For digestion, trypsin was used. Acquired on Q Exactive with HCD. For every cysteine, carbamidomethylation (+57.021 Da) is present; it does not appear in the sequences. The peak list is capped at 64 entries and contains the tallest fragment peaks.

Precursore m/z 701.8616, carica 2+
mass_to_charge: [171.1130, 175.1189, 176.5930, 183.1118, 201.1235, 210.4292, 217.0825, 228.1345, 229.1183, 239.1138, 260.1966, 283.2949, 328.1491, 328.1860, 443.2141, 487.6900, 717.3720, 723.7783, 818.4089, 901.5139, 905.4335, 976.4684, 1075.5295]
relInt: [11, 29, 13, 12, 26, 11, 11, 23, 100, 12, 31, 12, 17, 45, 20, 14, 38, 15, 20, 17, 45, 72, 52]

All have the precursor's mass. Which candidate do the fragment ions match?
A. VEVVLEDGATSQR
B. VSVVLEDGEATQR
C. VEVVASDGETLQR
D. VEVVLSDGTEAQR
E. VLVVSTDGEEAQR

Chosen: C (VEVVASDGETLQR). Ion matches (b and y): 5 for A, 1 for B, 7 for C, 5 for D and 1 for E.

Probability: 0.99
Annotation: 171.1130 is int. VA | 175.1189 is y1 | 201.1235 is a2 | 229.1183 is b2 | 328.1860 is b3 | 818.4089 is y7 | 905.4335 is y8 | 976.4684 is y9 | 1075.5295 is y10